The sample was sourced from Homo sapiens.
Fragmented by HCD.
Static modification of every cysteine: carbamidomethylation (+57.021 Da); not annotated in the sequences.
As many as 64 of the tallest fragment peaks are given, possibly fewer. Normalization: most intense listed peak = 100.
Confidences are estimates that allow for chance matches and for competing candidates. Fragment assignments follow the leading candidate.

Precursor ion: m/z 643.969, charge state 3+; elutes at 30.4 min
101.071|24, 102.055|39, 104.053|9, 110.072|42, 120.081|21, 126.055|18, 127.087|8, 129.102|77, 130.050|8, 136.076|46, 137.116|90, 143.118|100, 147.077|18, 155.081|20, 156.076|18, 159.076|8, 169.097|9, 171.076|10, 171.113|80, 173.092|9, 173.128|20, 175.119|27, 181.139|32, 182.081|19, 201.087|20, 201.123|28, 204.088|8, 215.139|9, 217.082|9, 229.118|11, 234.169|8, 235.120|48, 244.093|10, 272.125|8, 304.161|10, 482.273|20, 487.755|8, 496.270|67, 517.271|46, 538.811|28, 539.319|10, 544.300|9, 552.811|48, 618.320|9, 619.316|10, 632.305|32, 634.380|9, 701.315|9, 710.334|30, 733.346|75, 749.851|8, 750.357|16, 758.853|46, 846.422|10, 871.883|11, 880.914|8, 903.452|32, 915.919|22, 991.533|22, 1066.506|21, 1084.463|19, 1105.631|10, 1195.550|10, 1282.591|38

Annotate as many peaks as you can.
175.12 y1 | 304.16 y2 | 517.27 y4 | 632.31 y5 | 733.35 y6 | 846.42 y7 | 903.45 y8 | 1066.51 y9 | 1195.55 y10 | 1282.59 y11 | 710.33 y12²⁺ | 758.85 y13²⁺ | 915.92 y16²⁺ | 171.11 b2 | 1084.46 b10 | 701.32 y12-H2O²⁺ | 749.85 y13-H2O²⁺ | 871.88 y15-NH3²⁺ | 143.12 a2 | 173.09 int(AE-CO) | 201.09 int(AE) | 201.12 int(VE-CO) | 215.14 int(LT) | 217.08 int(SE) | 229.12 int(VE) | 235.12 int(PH) | 244.09 int(EN) | 102.06 imm. E | 110.07 imm. H | 136.08 imm. Y

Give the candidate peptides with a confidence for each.
VAENPHSEYGLTDNVER (0.99)

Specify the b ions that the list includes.
b2 and b10.

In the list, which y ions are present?
y1, y2, y4, y5, y6, y7, y8, y9, y10, y11, y12, y13 and y16.

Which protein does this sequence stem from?
Protein dpy-30 homolog (DPY30, Q9C005), residues 13 to 29.

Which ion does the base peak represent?
The signal at m/z 143.118 corresponds to a2, namely the first 2 residues (VA), charge 1+, minus CO.